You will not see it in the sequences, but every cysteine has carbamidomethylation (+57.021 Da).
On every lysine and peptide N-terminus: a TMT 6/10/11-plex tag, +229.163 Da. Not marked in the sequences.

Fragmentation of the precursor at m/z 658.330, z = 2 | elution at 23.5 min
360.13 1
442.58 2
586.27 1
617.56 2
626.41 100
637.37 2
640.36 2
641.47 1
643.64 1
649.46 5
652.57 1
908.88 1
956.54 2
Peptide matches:
1) SLM[+15.9949]YSEANR 60%
Measured neutral mass: 1314.645 Da
Peak assignments:
y3	360.13
p-18(2+)	649.46
b6	956.54

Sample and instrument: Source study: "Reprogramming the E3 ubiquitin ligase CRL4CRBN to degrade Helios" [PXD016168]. Material from Homo sapiens was analysed. Sample conditions: run type: fraction series; strain: Jurkat; material: cells; health: T-cell acute lymphoblastic leukemia cell line; time: 4 hours; tmt channels: vehicle (DMSO) x3, ALV1 1 µM, ALV2 1 µM; fraction: 12. Proteolysis: trypsin. The spectra come from Orbitrap Fusion Lumos, and fragmentation was by CID. MS2 resolution: low (0.5 m/z tolerance).